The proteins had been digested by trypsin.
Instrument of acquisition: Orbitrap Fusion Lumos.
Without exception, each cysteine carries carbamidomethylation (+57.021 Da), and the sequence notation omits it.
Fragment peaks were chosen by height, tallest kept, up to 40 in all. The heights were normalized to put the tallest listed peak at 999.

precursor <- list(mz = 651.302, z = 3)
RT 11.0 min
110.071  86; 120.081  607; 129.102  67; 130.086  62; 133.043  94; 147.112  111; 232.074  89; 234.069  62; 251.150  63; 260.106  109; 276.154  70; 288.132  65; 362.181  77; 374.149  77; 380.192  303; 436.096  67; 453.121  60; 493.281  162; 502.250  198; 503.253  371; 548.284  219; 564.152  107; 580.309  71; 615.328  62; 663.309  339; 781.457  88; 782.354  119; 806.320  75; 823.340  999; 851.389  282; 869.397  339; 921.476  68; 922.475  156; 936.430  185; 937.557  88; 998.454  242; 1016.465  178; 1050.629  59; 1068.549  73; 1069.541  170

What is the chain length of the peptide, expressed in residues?
The peptide has 16 residues.

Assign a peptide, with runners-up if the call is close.
ELHISSDSFLCDCQLK (confidence 99%)

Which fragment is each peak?
- Imm-H, 110.071
- Imm-F, 120.081
- y(1)-H2O, 129.102
- y(1)-NH3, 130.086
- Imm-C(cam), 133.043
- y(1), 147.112
- internal-LH, 251.150
- b(3)-H2O, 362.181
- b(3), 380.192
- internal-CDC, 436.096
- y(4), 548.284
- internal-CDCQ, 564.152
- b(5), 580.309
- y(5), 663.309
- y(6)-NH3, 806.320
- y(6), 823.340
- b(8)-H2O, 851.389
- b(8), 869.397
- y(7), 936.430
- b(9)-H2O, 998.454
- b(9), 1016.465

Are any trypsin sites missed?
None present.

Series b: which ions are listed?
b3, b5, b8 and b9.

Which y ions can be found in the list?
y1, y4, y5, y6 and y7.

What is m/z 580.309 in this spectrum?
That peak, m/z 580.309, is b(5): the first 5 residues (ELHIS), charge 1+.